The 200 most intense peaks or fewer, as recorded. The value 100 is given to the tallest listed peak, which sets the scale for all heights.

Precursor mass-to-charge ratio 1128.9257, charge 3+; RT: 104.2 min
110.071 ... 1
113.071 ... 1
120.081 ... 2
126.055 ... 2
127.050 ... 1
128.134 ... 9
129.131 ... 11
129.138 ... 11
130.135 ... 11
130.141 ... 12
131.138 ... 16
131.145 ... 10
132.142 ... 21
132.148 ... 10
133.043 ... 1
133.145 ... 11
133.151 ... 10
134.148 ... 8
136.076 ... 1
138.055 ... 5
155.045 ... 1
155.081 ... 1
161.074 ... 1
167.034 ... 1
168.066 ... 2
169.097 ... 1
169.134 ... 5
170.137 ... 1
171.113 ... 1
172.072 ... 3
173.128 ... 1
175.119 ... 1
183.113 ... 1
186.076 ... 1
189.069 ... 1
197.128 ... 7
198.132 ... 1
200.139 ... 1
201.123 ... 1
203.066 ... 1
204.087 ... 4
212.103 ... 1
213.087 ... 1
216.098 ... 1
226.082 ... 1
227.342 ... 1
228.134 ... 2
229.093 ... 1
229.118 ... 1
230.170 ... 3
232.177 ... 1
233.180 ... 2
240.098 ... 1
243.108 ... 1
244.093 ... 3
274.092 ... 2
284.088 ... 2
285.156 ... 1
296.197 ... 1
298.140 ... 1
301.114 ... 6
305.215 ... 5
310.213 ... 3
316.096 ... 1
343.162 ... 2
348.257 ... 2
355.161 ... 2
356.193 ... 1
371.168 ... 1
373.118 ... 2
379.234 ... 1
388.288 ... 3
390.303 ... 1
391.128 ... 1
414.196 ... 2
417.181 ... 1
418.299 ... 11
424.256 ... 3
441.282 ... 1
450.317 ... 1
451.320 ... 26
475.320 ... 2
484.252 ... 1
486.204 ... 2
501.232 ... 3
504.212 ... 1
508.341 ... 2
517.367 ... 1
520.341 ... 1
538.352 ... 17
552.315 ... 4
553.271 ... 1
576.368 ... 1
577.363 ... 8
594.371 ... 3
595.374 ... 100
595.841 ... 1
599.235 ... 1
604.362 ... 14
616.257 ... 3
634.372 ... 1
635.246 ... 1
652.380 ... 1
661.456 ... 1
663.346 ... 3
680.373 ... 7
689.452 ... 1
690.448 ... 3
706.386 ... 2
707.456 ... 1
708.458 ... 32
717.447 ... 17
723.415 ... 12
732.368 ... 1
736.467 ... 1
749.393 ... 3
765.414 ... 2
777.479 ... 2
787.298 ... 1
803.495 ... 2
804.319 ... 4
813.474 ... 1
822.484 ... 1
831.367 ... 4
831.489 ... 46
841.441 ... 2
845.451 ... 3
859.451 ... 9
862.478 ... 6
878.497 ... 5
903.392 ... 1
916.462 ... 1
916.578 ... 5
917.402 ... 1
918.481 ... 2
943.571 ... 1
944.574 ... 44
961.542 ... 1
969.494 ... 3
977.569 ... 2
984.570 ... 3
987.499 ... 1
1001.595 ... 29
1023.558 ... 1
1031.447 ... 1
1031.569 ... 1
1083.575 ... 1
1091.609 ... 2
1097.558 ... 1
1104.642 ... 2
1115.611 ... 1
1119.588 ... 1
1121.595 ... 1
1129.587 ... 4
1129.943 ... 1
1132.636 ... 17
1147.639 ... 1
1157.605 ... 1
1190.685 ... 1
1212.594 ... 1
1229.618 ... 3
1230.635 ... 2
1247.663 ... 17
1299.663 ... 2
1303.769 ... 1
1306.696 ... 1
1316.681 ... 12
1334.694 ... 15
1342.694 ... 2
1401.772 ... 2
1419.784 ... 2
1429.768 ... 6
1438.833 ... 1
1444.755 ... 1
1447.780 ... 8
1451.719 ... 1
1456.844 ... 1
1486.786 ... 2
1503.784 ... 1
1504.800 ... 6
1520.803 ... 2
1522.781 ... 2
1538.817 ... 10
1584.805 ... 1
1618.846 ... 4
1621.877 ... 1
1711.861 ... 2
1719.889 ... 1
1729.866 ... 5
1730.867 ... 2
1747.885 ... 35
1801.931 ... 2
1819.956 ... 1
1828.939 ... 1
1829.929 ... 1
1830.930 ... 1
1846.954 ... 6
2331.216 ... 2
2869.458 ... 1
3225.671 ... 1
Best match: [+304.2071]-LGELNIGMDSLGNEVPVLNQQC[+47.9847]LGSK[+304.2071]
Confidence: 90%
Molecular formula: C131[13C]14H244N34[15N]4O49S2; Calculated mass: 3383.7562 Da; Precursor error: -0.3 ppm; Share of listed intensity explained: 82%; Bond coverage: 22 of 25; From protein: WD repeat domain 47 (Wdr47, G3V9M3); Location: 492-517; Precursor neutral mass: 3383.755 Da; Stretches of unproven order: P16-V17, N19-Q21
Explained peaks: {"451.320": "y1", "538.352": "y2", "595.374": "y3", "708.458": "y4", "859.451": "y5", "1229.618": "y8", "1342.694": "y9", "1538.817": "y11", "969.494": "y15^2", "418.299": "b1", "475.320": "b2", "604.362": "b3", "717.447": "b4", "831.489": "b5", "944.574": "b6", "1001.595": "b7", "1132.636": "b8", "1247.663": "b9", "1334.694": "b10", "1447.780": "b11", "1504.800": "b12", "1618.846": "b13", "1747.885": "b14", "1846.954": "b15", "520.341": "y2-18", "577.363": "y3-18", "690.448": "y4-18", "841.441": "y5-18", "1097.558": "y7-18", "1212.594": "y8-17", "1520.803": "y11-18", "813.474": "b5-18", "984.570": "b7-17", "1115.611": "b8-17", "1316.681": "b10-18", "1429.768": "b11-18", "1486.786": "b12-18", "1729.866": "b14-18", "1828.939": "b15-18", "1829.929": "b15-17", "390.303": "a1", "576.368": "a3", "689.452": "a4", "803.495": "a5", "916.578": "a6", "1104.642": "a8", "1306.696": "a10", "1419.784": "a11", "1719.889": "a14", "161.074": "GM-28 internal", "169.134": "VP-28 internal", "171.113": "IG internal", "172.072": "GN internal", "173.128": "SL-28 internal", "183.113": "SL-18 internal", "189.069": "GM internal", "197.128": "VP internal", "200.139": "LN-28 internal", "201.123": "SL internal", "203.066": "DS internal", "216.098": "NE-28 internal", "226.082": "NE-18 internal", "228.134": "LN internal", "229.118": "EV internal", "243.108": "NQ internal", "244.093": "NE internal", "285.156": "NIG internal", "296.197": "VPV internal", "301.114": "GNE internal", "310.213": "PVL internal", "343.162": "NEV internal", "356.193": "LNQ internal", "371.168": "NQQ internal", "391.128": "GMDS internal", "414.196": "GELN internal", "417.181": "IGMD internal", "424.256": "PVLN internal", "484.252": "LNQQ internal", "552.315": "PVLNQ internal", "680.373": "PVLNQQ internal", "305.215": "whole tag", "128.134": "reporter ion", "129.131": "reporter ion", "129.138": "reporter ion", "130.135": "reporter ion", "130.141": "reporter ion", "131.138": "reporter ion", "131.145": "reporter ion", "132.142": "reporter ion", "132.148": "reporter ion", "133.145": "reporter ion", "133.151": "reporter ion", "134.148": "reporter ion", "170.137": "VP-28 internal+i", "198.132": "VP internal+i", "1730.867": "b14-18+i", "1830.930": "b15-17+i"}

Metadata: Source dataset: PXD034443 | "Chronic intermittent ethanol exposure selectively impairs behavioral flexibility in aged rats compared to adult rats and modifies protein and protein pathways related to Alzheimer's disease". This one is from Rattus norvegicus. Digested with trypsin. The peptides were measured on Q Exactive HF.